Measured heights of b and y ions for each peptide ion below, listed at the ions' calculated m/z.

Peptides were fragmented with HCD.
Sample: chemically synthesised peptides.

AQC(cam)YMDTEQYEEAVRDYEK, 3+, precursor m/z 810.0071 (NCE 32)
147.113	330	y1
200.103	999	b2
276.155	158	y2
360.134	508	b3
405.211	84	y6++
439.219	152	y3
554.246	67	y4
569.772	40	y9++
654.237	7	b5
710.347	120	y5
715.333	84	y11++
779.855	34	y12++
809.415	90	y6
830.378	256	y13++
880.452	191	y7
887.892	282	y14++
953.412	549	y15++
1009.495	209	y8
1034.944	248	y16++
1114.959	406	y17++
1138.537	221	y9
1301.601	89	y10
1429.659	123	y11
1659.750	18	y13

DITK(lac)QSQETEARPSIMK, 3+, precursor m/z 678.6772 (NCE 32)
147.113	999	y1
229.118	602	b2
278.153	157	y2
330.166	527	b3
391.237	249	y3
401.734	138	y7++
501.741	14	b8++
516.779	68	y9++
530.282	31	b4
575.322	85	y5
581.300	46	y10++
645.330	108	y11++
658.341	70	b5
688.846	758	y12++
731.423	97	y6
745.373	78	b6
752.875	675	y13++
802.460	191	y7
852.933	419	y14++
873.431	29	b7
903.457	393	y15++
931.503	294	y8
1032.551	183	y9
1161.593	72	y10
1289.652	13	y11
1376.684	177	y12
1504.742	181	y13

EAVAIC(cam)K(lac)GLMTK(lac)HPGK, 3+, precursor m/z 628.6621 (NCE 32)
147.113	584	y1
201.087	734	b2
204.134	153	y2
300.155	227	b3
301.187	999	y3
370.208	51	y6++
371.193	120	b4
438.246	295	y4
520.781	78	y9++
573.288	39	b10++
620.840	265	y10++
638.362	141	y5
644.307	55	b6
739.410	560	y6
792.400	59	b13++
792.915	13	y13++
840.926	7	b14++
870.450	711	y7
983.534	212	y8
1040.556	639	y9
1240.672	213	y10

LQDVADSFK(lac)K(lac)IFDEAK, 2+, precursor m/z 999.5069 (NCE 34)
147.113	487	y1
218.150	203	y2
242.150	716	b2
347.193	113	y3
357.177	999	b3
456.245	117	b4
462.219	409	y4
609.288	882	y5
722.372	375	y6
922.488	348	y7
1122.604	129	y8
1356.705	221	y10
1471.731	272	y11
1542.769	195	y12
1756.864	134	y14

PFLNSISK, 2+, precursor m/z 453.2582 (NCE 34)
147.113	321	y1
234.145	825	y2
245.128	734	b2
347.229	241	y3
358.213	163	b3
434.261	315	y4
472.255	112	b4
548.304	492	y5
559.287	151	b5
661.388	999	y6
808.456	953	y7

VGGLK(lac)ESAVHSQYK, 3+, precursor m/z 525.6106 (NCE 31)
147.113	102	y1
157.097	193	b2
214.119	84	b3
263.137	18	y4++
310.176	78	y2
327.203	47	b4
328.684	2	b6++
331.666	40	y5++
381.201	35	y6++
416.719	5	y7++
438.235	21	y3
460.235	40	y8++
524.757	92	y9++
525.267	999	y4
527.319	6	b5
624.815	144	y10++
656.361	6	b6
662.326	120	y5
681.357	29	y11++
709.867	45	y12++
738.378	152	y13++
761.394	46	y6
814.430	13	b8
832.431	38	y7
919.463	114	y8
1048.506	114	y9
1248.622	14	y10

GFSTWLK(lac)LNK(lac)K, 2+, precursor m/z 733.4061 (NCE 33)
147.113	172	y1
205.097	401	b2
292.129	122	b3
347.229	393	y2
393.177	36	b4
444.282	30	y6++
461.272	570	y3
537.321	49	y7++
574.356	762	y4
774.472	999	y5
887.556	946	y6
892.456	23	b7
1073.635	532	y7
1174.683	166	y8
1261.715	210	y9

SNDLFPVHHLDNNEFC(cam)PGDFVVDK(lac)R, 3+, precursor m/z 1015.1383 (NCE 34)
175.119	263	y1
202.082	215	b2
317.109	872	b3
375.235	999	y2
430.193	274	b4
490.262	114	y3
552.788	71	y9++
577.262	47	b5
589.330	136	y4
688.399	106	y5
816.874	72	b14++
835.467	308	y6
950.494	104	y7
1007.516	193	y8
1104.568	866	y9
1234.077	46	y20++

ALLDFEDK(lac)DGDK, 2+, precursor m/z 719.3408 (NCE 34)
147.113	154	y1
185.128	932	b2
262.140	78	y2
298.213	68	b3
319.161	350	y3
413.239	63	b4
434.188	279	y4
513.225	56	y8++
634.304	410	y5
749.331	455	y6
878.374	428	y7
1025.442	680	y8
1140.469	999	y9
1253.553	478	y10

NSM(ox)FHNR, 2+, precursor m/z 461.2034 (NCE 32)
175.119	312	y1
202.082	381	b2
287.148	127	y4++
289.162	633	y2
349.118	225	b3
360.666	279	y5++
404.182	690	y6++
426.221	820	y3
496.186	14	b4
573.289	999	y4
633.245	39	b5
720.325	295	y5
747.288	23	b6
807.357	94	y6